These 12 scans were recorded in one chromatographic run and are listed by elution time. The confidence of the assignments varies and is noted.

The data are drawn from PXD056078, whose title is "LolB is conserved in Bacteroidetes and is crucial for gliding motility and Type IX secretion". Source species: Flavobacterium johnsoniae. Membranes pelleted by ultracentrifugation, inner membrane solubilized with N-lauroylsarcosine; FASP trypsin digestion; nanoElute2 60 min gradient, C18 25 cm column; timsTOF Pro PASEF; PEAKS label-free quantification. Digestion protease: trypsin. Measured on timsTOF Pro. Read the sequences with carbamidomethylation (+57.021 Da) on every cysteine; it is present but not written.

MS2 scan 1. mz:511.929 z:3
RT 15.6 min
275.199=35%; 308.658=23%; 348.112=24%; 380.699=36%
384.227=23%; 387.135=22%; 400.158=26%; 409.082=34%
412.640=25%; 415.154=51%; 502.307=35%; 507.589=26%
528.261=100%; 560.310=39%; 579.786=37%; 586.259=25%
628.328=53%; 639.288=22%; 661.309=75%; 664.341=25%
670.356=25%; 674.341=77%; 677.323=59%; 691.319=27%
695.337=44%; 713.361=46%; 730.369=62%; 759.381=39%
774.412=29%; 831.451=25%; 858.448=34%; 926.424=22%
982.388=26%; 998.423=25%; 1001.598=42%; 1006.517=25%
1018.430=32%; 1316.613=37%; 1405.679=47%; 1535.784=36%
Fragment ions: 528.261 (b4); 691.319 (b5); 730.369 (y6); 1006.517 (y8); 1405.679 (y11)
Leading candidate: KFDHYLDNPEKK, 90%

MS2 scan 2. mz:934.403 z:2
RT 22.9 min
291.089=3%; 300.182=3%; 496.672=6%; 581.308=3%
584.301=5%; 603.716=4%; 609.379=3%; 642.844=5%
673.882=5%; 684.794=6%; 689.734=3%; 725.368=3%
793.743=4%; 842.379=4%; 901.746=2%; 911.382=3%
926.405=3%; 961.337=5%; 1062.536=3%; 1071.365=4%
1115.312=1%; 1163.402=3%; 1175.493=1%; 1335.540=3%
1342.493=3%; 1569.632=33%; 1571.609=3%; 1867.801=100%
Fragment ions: 1175.493 (y10); 1335.540 (y11); 1569.632 (y13); 1867.801 (parent)
Leading candidate: NAIPHCDSFEDNGYTK, 60%

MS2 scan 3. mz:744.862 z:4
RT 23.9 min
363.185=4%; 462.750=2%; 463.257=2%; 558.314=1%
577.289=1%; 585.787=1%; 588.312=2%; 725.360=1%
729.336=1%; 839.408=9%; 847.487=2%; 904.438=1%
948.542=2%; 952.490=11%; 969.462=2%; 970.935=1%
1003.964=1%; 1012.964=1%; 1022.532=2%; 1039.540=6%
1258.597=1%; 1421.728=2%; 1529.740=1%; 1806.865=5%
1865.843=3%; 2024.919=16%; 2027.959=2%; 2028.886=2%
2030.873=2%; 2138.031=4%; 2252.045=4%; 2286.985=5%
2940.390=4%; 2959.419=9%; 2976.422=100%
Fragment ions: 363.185 (b7++); 558.314 (y5-H2O); 585.787 (b11++); 588.312 (b6); 725.360 (b7); 839.408 (b8); 847.487 (y8); 948.542 (y9); 952.490 (b9); 969.462 (y19++); 1003.964 (y20-H2O++); 1012.964 (y20++); 1039.540 (b10); 1806.865 (y18); 1865.843 (b19); 2024.919 (y20); 2028.886 (b20); 2138.031 (y21); 2252.045 (y22); 2976.422 (parent)
Leading candidate: RAVSSSHNISMSGGGEHGNYTASITSIQK, 90%

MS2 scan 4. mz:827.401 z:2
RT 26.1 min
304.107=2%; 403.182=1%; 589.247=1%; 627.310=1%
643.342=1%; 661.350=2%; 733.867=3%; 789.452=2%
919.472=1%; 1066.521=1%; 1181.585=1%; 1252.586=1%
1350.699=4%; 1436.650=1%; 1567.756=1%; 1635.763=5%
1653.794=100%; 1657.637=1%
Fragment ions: 403.182 (b4); 589.247 (b6); 643.342 (y6-H2O); 661.350 (y6); 789.452 (y7); 1350.699 (y12); 1436.650 (b13); 1653.794 (parent)
Leading candidate: STDVADFEKQSIDAK, 90%

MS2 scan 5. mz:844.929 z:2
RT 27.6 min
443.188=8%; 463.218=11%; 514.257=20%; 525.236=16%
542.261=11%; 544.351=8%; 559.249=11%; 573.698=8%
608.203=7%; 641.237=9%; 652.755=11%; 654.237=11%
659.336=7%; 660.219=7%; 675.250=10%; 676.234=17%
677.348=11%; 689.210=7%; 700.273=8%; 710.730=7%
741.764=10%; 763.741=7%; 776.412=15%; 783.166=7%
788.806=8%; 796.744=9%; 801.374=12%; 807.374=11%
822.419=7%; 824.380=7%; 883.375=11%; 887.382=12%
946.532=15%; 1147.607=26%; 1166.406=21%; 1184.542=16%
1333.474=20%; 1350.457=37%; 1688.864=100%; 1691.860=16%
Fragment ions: 443.188 (b4); 463.218 (y4); 525.236 (b5-NH3); 542.261 (b5); 659.336 (y6-H2O); 677.348 (y6); 776.412 (y7); 946.532 (y9); 1147.607 (y11); 1688.864 (parent)
Leading candidate: VNDNVSNGIVLTNSDK, 90%

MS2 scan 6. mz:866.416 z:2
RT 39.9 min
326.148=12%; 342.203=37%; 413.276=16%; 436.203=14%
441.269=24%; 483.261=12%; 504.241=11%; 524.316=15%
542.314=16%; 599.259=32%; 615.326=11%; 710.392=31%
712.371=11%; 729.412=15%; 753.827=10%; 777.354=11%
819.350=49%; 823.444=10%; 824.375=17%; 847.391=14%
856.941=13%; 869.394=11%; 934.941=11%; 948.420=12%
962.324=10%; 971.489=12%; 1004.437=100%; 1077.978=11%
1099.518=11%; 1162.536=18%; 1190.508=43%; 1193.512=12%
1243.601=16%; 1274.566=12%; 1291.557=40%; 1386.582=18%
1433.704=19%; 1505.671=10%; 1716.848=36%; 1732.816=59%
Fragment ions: 342.203 (b3); 413.276 (a4); 436.203 (y4); 441.269 (b4); 524.316 (b5-H2O); 542.314 (b5); 599.259 (y5); 710.392 (b6-H2O); 819.350 (y7); 1004.437 (y9); 1190.508 (y10); 1291.557 (y11); 1505.671 (y13)
Leading candidate: LIDVTWGQGYYDSSK, 99%

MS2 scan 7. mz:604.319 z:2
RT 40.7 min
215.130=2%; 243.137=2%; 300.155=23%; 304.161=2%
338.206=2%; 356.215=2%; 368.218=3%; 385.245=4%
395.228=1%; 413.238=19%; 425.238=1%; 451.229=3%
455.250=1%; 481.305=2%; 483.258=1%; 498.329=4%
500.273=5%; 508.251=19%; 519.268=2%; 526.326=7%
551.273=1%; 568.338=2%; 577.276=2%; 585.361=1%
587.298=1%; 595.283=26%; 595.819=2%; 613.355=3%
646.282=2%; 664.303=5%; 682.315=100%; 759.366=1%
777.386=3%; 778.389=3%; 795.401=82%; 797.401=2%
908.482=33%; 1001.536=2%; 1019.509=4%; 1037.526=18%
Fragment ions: 300.155 (b3); 304.161 (y2); 338.206 (LEI-H2O internal); 356.215 (LEI internal); 385.245 (a4); 395.228 (b4-H2O); 413.238 (b4); 451.229 (y3); 498.329 (a5); 508.251 (y4); 519.268 (y9++); 526.326 (b5); 577.276 (y5-H2O); 585.361 (a6); 595.283 (y5); 613.355 (b6); 664.303 (y6-H2O); 682.315 (y6); 777.386 (y7-H2O); 778.389 (y7-H2O isotope); 795.401 (y7); 908.482 (y8); 1019.509 (y9-H2O); 1037.526 (y9)
Leading candidate: GLEILSSGFER, 99%

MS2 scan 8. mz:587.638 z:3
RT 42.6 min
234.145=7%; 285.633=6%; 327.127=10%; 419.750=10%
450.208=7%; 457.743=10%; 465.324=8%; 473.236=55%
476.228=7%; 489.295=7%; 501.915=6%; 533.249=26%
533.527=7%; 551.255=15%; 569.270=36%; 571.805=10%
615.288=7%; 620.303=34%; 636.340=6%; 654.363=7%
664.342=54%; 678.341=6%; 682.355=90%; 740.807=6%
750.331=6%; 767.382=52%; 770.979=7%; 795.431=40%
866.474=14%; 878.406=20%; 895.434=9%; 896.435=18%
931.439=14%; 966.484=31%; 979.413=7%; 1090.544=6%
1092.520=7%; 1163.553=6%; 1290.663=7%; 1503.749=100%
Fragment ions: 450.208 (b5-H2O); 473.236 (y4); 551.255 (b6-H2O); 569.270 (b6); 620.303 (y5); 654.363 (a7); 664.342 (b7-H2O); 682.355 (b7); 767.382 (y6); 795.431 (b8); 866.474 (b9); 878.406 (y7-NH3); 895.434 (y7); 966.484 (y8)
Leading candidate: AHASTTIIAQFFPNDK, 90%

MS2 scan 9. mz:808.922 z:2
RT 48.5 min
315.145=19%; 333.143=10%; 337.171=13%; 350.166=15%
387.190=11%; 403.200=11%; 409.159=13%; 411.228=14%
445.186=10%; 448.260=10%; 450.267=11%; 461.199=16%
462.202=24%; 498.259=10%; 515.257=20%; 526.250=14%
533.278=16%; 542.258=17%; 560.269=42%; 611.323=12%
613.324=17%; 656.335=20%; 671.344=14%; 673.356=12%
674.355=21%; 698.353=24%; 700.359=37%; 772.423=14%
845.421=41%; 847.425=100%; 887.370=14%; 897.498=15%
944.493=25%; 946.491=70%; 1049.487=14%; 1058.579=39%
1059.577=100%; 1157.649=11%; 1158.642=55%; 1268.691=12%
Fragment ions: 333.143 (b4); 448.260 (y4); 461.199 (b5); 542.258 (b6-H2O); 560.269 (b6); 611.323 (y5); 656.335 (b7-NH3); 673.356 (b7); 698.353 (y6); 772.423 (b8); 845.421 (y7); 944.493 (y8)
Leading candidate: ASSSQVLVFSYIGMK, 99%

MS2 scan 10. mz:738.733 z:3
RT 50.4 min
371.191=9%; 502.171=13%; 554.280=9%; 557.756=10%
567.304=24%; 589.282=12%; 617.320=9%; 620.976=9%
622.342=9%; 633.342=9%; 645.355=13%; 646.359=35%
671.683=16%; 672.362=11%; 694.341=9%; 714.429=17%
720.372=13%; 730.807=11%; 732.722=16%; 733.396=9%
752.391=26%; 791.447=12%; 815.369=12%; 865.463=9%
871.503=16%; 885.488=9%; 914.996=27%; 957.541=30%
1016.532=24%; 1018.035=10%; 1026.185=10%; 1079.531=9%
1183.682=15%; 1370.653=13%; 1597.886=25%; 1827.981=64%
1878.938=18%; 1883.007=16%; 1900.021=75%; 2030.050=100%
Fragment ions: 645.355 (y5); 732.722 (parent-H2O+++); 1597.886 (y14); 1827.981 (y16); 2030.050 (y18)
Leading candidate: AIMATEANTKPTNLIEDILR, 90%

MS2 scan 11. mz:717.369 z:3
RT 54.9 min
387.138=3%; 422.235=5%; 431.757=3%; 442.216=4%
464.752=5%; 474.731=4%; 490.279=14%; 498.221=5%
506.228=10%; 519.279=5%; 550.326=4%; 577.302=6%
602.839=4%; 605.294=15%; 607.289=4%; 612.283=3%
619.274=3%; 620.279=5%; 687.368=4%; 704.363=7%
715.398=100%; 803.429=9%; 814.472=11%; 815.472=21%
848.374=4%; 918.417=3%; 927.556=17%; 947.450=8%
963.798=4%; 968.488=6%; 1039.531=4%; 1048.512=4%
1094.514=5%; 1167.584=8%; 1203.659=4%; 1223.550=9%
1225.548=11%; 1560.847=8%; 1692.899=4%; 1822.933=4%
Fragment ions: 490.279 (y4); 506.228 (b5); 577.302 (a6); 605.294 (b6); 704.363 (b7); 715.398 (y6); 814.472 (y7); 927.556 (y8); 947.450 (b10); 1094.514 (b11); 1203.659 (y10); 1223.550 (b12)
Leading candidate: VADYGVVGDAFEIVPQLTEK, 90%

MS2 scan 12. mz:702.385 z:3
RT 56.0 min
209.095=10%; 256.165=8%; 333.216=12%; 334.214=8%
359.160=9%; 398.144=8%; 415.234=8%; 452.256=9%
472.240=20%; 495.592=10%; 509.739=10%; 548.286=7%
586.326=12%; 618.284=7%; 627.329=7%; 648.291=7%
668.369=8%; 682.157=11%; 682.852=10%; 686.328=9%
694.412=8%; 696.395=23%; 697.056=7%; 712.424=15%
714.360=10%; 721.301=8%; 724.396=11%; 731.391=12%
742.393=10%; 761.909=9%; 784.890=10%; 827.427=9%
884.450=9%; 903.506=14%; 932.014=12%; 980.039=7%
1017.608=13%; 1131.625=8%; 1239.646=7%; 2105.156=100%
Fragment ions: 333.216 (y3); 359.160 (b3); 452.256 (y8++); 472.240 (b4); 696.395 (y12++); 714.360 (b6); 903.506 (y8); 980.039 (b17++); 1131.625 (y10)
Leading candidate: DKDILEIFDLAEEIKVSK, 90%